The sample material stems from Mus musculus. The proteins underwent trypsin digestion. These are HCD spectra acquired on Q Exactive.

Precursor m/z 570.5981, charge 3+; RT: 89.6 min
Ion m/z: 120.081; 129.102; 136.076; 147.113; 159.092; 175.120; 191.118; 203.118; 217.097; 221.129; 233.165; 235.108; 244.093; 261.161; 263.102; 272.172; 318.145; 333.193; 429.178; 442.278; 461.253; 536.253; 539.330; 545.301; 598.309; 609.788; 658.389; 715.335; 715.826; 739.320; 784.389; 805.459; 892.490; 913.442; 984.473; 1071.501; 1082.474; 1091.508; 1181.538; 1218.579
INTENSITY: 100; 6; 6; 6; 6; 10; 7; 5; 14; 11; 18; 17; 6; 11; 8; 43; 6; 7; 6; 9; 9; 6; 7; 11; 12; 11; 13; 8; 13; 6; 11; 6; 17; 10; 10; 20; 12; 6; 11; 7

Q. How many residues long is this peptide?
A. 13 residues in total.

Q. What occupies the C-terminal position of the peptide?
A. K, lysine.

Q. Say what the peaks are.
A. 120.081 is F immonium; 129.102 is y1-H2O; 147.113 is y1; 159.092 is W immonium; 235.108 is a2; 244.093 is int(DQ); 263.102 is b2; 333.193 is y2; 461.253 is y3; 536.253 is y8²⁺; 598.309 is y4; 609.788 is y9²⁺; 715.335 is y11-H2O²⁺; 715.826 is y11-NH3²⁺; 784.389 is y5; 913.442 is y6; 984.473 is y7; 1071.501 is y8; 1218.579 is y9

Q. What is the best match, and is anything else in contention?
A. FDQTFSAEWHQWK - 0.99

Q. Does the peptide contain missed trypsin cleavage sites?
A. Zero.

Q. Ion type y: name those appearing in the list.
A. y1, y2, y3, y4, y5, y6, y7, y8 and y9.

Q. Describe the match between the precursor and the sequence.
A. Calculation gives m/z 570.5951, hence an error of +5.3 ppm.